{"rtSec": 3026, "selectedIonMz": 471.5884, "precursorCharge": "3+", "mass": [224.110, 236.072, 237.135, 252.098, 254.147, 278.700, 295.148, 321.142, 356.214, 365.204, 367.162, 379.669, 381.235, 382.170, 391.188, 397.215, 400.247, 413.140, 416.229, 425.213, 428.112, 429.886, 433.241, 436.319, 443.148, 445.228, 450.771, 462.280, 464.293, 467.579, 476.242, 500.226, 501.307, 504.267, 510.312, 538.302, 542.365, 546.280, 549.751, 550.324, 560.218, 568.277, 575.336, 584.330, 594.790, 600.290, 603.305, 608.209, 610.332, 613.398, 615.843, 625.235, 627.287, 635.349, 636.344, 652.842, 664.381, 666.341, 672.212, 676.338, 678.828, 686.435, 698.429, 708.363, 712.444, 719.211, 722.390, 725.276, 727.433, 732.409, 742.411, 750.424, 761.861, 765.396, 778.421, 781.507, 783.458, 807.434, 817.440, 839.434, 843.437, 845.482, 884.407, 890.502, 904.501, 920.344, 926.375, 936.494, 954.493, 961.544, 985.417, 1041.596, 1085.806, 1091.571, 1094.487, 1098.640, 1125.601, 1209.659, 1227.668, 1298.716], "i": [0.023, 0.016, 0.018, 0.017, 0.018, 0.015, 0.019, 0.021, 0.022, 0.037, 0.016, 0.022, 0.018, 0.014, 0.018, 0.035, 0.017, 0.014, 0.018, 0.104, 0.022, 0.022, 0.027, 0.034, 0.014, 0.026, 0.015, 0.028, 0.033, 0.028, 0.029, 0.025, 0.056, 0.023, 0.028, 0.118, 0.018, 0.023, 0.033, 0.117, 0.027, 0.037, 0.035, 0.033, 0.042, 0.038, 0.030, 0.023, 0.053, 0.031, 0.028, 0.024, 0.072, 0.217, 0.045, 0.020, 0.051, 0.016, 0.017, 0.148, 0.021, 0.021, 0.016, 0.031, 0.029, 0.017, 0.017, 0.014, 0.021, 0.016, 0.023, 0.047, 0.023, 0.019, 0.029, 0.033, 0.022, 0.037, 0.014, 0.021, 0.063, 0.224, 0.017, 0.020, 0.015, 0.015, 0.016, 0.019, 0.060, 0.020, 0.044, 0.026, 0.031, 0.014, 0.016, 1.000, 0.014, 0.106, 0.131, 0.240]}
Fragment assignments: 425.213 -> y3, 464.293 -> int. PRPL, 501.307 -> y8²⁺, 538.302 -> y4, 568.277 -> b6, 635.349 -> y5, 750.424 -> a8, 778.421 -> b8, 845.482 -> y7, 1098.640 -> y9, 1209.659 -> y10-H2O, 1227.668 -> y10, 1298.716 -> y11
Likeliest peptide: GGAEPRPLPLSYR (prob. 99%)
Elemental formula: C63H101N19O18 | Calculated monoisotopic mass: 1411.7572 Da | Precursor mass error: -9.8 ppm | Explained intensity: 49% | Cleavages seen: 8 of 12 | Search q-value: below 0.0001 | Protein: sn-1-specific diacylglycerol lipase ABHD11 (ABHD11, Q8NFV4) | Protein positions: 37-49 | Neutral mass: 1411.743 Da | Residues whose order the peaks leave open: P7-L8, S11-R13

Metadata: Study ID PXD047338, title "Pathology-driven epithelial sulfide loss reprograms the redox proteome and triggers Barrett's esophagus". The sample was taken from Homo sapiens. Peptides were generated by digestion with trypsin. Acquisition instrument: timsTOF Pro 2.